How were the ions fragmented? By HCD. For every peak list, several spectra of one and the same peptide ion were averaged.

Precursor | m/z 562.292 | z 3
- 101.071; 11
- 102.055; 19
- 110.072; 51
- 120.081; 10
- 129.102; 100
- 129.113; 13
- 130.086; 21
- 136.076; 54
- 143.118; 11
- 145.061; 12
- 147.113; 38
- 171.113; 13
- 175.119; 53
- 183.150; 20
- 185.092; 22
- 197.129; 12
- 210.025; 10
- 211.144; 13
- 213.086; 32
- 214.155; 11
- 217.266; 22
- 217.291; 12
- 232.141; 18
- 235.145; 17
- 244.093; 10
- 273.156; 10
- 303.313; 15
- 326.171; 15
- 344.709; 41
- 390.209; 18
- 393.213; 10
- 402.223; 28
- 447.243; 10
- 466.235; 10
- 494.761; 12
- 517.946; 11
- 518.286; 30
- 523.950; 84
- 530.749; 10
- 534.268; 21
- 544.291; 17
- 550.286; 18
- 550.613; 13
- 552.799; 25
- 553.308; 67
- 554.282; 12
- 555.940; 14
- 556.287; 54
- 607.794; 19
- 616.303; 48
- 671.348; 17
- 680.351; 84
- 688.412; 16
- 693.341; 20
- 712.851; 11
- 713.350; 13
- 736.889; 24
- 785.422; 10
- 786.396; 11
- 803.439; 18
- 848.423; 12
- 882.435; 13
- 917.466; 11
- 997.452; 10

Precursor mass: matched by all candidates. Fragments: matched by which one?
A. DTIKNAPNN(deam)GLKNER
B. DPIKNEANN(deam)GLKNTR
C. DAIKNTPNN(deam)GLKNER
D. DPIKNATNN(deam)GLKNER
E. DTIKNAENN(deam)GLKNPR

It's B: DPIKNEANN(deam)GLKNTR. The b and y ion matches total 2 for A, 16 for B, 3 for C, 7 for D and 2 for E.

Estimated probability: 99%
Matched peaks: imm. E = 102.06, imm. R = 129.11, GL-CO internal = 143.12, GL internal = 171.11, y1 = 175.12, PI-CO internal = 183.15, a2 = 185.09, PI internal = 211.14, b2 = 213.09, NE internal = 244.09, b3 = 326.17, y6++ = 344.71, y3 = 390.21, y7-H2O++ = 393.21, y7++ = 402.22, y9++ = 494.76, y14+++ = 523.95, b5-H2O = 550.29, parent-H2O+++ = 556.29, y11-NH3++ = 607.79, y11++ = 616.30, y12-H2O++ = 671.35, y12++ = 680.35, y6 = 688.41, y13++ = 736.89, y14++ = 785.42, y7-NH3 = 786.40, y7 = 803.44, b8 = 882.44, y8 = 917.47, b9 = 997.45